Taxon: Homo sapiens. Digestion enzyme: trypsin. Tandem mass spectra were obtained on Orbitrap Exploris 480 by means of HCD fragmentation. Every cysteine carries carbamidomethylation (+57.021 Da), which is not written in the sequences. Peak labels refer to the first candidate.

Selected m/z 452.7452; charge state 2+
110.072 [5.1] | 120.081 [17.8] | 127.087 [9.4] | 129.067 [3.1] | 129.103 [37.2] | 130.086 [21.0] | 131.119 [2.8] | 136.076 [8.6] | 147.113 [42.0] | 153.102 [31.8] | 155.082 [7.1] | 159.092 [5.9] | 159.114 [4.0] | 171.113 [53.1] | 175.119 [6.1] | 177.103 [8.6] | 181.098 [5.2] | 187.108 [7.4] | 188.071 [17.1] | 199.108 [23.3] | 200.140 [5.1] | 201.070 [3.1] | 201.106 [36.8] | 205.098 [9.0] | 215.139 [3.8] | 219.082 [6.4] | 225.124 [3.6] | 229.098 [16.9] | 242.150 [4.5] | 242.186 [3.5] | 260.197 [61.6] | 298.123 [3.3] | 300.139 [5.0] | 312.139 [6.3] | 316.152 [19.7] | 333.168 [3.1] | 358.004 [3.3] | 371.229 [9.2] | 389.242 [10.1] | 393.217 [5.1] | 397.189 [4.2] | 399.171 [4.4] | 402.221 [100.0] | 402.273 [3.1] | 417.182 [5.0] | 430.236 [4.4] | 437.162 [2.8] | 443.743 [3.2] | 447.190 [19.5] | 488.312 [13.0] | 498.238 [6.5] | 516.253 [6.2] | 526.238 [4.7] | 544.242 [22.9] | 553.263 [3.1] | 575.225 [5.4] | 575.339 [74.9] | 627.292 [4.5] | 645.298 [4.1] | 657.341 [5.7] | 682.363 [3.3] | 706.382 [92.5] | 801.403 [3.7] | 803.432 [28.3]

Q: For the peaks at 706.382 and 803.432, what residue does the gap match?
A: The gap comes to 97.050. The residue that fits is proline (P), residue mass 97.053.

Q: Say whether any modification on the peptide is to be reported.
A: No, there is none to report.

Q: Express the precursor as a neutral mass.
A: 903.476 Da. Working: subtract the proton mass 1.00728 from the m/z, then multiply by 2.

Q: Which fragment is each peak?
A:
129.103	y1-H2O
130.086	y1-NH3
147.113	y1
159.114	internal SV-CO
171.113	a2
181.098	b2-H2O
187.108	internal SV
199.108	b2
201.070	internal MS-H2O
219.082	internal MS
242.186	y2-H2O
260.197	y2
312.139	b3-H2O
316.152	internal SVE
371.229	y3-H2O
389.242	y3
393.217	y7-H2O++
399.171	b4-H2O
402.221	y7++
417.182	b4
443.743	p-H2O++
447.190	internal MSVE
488.312	y4
498.238	b5-H2O
516.253	b5
544.242	internal PMSVE
575.339	y5
627.292	b6-H2O
645.298	b6
706.382	y6
803.432	y7

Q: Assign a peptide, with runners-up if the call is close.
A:
1) TPMSVEIK (confidence 99%)

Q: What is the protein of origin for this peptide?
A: Lysophospholipase D GDPD3 (GDPD3, Q7L5L3), residues 145 to 152.

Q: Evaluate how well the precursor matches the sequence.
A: The calculated m/z comes out at 452.7441, for an error of +2.5 ppm.

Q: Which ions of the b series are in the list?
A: b2, b4, b5 and b6.